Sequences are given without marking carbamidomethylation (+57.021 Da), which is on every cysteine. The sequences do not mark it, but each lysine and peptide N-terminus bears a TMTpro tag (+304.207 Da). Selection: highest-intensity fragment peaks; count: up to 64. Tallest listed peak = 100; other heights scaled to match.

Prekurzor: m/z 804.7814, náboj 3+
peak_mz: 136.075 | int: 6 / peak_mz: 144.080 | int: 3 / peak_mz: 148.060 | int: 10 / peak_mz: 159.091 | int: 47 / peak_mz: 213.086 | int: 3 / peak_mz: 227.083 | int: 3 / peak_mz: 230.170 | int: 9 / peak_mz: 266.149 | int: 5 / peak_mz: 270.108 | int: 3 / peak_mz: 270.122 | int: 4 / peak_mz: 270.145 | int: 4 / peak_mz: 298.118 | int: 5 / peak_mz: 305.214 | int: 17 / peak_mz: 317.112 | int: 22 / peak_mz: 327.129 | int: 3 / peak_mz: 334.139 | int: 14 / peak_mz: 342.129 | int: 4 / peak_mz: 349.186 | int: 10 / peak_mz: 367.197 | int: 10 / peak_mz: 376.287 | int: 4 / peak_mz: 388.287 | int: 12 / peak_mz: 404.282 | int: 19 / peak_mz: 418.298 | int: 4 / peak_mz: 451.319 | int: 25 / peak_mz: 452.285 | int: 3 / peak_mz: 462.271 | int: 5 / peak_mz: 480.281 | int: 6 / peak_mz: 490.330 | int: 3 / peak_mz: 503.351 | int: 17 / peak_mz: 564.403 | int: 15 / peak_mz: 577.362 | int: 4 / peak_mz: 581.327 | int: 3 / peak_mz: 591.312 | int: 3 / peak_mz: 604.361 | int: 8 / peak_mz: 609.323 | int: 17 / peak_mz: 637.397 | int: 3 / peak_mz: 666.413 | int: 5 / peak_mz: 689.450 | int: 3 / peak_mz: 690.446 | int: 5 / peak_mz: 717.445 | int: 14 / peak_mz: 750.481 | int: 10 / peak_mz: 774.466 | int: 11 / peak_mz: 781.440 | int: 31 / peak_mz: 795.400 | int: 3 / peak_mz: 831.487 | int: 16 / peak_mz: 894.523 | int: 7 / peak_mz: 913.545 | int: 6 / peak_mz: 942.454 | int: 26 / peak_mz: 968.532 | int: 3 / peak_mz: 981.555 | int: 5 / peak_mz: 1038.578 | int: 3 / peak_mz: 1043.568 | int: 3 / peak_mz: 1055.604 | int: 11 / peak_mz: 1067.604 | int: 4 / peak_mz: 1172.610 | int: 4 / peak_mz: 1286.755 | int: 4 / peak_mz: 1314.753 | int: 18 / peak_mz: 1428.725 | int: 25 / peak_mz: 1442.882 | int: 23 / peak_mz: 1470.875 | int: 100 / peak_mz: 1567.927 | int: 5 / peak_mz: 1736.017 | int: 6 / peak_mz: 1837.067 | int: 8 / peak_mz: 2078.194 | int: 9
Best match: no reliable match
Measured neutral mass: 2411.322 Da

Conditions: The protein sample was treated with trypsin for digestion. Instrument of acquisition: Orbitrap Exploris 480. These are deconvoluted peaks, so an ion of higher charge, the precursor included, can appear at its 1+ m/z.